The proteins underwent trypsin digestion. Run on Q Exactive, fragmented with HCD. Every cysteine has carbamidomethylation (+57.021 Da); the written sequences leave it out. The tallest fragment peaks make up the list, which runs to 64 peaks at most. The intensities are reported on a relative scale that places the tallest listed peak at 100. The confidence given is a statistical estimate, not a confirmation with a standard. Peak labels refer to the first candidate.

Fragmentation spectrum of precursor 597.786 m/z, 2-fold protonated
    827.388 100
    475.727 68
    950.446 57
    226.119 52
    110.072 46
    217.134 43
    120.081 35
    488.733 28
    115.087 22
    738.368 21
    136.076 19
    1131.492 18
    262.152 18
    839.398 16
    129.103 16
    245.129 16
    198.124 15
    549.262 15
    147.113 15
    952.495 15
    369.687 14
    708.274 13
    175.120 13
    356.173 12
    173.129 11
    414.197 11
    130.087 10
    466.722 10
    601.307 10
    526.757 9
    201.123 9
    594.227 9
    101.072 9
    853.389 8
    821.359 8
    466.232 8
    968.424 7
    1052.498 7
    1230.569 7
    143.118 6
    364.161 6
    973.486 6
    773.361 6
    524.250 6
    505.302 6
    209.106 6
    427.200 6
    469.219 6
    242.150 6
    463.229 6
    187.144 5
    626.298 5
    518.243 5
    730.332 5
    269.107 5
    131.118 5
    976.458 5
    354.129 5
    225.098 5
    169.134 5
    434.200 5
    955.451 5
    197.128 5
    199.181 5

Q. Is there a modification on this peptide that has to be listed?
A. No, none.

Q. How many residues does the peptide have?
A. 10 residues.

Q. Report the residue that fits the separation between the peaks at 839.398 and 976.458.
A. Gap: 137.060 | Match: histidine (H) | Residue mass: 137.059

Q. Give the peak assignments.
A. imm H = 110.072 | imm F = 120.081 | y1-18 = 129.103 | y1-17 = 130.087 | y1 = 147.113 | b3 = 356.173 | y4 = 466.232 | y8(2+) = 488.733 | y9(2+) = 524.250 | y7 = 839.398 | y8 = 976.458

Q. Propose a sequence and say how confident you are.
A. FAHMLEFGDK
ID confidence: secure
Close rivals: nothing close

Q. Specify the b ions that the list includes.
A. b3.

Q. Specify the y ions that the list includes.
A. y1, y4, y7, y8 and y9.